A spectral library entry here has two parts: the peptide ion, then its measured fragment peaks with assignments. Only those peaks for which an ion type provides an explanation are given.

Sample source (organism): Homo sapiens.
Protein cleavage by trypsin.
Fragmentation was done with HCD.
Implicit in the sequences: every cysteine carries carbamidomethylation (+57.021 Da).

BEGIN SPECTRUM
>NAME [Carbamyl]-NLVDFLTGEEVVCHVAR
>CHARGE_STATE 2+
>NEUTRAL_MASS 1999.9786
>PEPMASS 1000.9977
    158.056=493 b1
    175.119=89 y1
    243.145=172 a2
    246.156=67 y2
    271.140=1000 b2
    328.187=151 int LVD
    345.224=77 y3
    353.182=228 b3-17
    370.209=350 b3
    468.208=117 b4-17
    482.284=93 y4
    485.235=496 b4
    632.303=108 b5
    642.314=161 y5
    741.382=180 y6
    840.451=169 y7
    969.493=209 y8
    1098.533=107 y9
    1155.557=628 y10
    1256.605=869 y11
    1369.688=444 y12
    1516.758=294 y13
    1631.783=569 y14
    1730.851=101 y15
END SPECTRUM
Probability correct: 0.99